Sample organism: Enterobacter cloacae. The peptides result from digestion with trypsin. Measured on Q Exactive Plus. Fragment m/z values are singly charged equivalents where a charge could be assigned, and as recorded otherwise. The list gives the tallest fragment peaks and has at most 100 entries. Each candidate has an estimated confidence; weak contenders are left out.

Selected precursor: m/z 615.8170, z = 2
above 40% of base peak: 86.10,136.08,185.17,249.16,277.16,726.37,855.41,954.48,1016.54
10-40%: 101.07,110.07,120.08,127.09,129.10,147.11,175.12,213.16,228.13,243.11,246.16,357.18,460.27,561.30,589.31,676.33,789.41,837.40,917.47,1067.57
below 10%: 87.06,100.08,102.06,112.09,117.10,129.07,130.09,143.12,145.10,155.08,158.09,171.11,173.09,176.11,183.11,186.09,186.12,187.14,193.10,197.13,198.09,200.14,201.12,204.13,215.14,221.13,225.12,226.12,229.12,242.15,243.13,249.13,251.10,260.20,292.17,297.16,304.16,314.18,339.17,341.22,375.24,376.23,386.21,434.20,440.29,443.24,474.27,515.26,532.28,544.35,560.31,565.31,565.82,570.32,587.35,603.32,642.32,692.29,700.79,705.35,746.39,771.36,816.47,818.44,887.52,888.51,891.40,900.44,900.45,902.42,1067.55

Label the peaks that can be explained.
175.12 y1; 460.27 y3; 589.31 y4; 726.37 y5; 855.41 y6; 954.48 y7; 1067.57 y8; 277.16 b2; 376.23 b3; 642.32 b5; 771.36 b6; 158.09 y1-17; 443.24 y3-17; 837.40 y6-18; 249.16 a2; 185.17 LV-28 internal; 201.12 VE-28 internal; 213.16 LV internal; 229.12 VE internal; 86.10 immonium L/I; 102.06 immonium E; 110.07 immonium H; 112.09 immonium R-17; 136.08 immonium Y

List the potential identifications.
YLVEHEWVR, 99%

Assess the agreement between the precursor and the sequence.
Since the calculated m/z is 615.8169, the error works out to +0.1 ppm.

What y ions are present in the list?
y1, y3, y4, y5, y6, y7 and y8.

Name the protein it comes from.
Glycerol-3-phosphate dehydrogenase (glpD, A0A156ZX78), residues 453 to 461; number of other genes with the same peptide: 7.